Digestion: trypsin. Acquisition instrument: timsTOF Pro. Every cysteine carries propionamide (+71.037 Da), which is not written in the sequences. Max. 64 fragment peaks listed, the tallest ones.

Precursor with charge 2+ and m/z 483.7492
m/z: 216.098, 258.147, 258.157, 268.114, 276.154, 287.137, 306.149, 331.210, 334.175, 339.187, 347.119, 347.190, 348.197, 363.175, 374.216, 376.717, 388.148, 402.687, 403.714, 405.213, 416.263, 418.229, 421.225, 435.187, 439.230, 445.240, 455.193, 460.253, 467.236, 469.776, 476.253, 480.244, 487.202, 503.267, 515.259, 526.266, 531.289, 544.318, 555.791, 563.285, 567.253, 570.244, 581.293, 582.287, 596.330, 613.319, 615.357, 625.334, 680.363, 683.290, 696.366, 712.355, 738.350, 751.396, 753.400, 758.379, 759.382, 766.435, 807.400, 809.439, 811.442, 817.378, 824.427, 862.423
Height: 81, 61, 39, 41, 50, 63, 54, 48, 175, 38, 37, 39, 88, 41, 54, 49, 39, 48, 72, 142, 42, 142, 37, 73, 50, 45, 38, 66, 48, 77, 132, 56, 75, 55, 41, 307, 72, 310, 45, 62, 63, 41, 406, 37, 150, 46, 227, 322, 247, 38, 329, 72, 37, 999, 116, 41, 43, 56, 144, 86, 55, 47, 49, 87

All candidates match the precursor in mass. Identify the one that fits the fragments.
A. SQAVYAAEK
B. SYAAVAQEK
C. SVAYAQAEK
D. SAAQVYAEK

Best fit: A
Series b and y, matched ions: 8 for A, 2 for B, 3 for C and 2 for D.

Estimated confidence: 99%
Explained peaks:
  216.098 b2
  258.147 y2-H2O
  276.154 y2
  287.137 b3
  334.175 AVY internal
  347.190 y3
  405.213 AVYA internal
  418.229 y4
  435.187 YAAE internal
  563.285 y5-H2O
  581.293 y5
  680.363 y6
  751.396 y7
  862.423 y8-NH3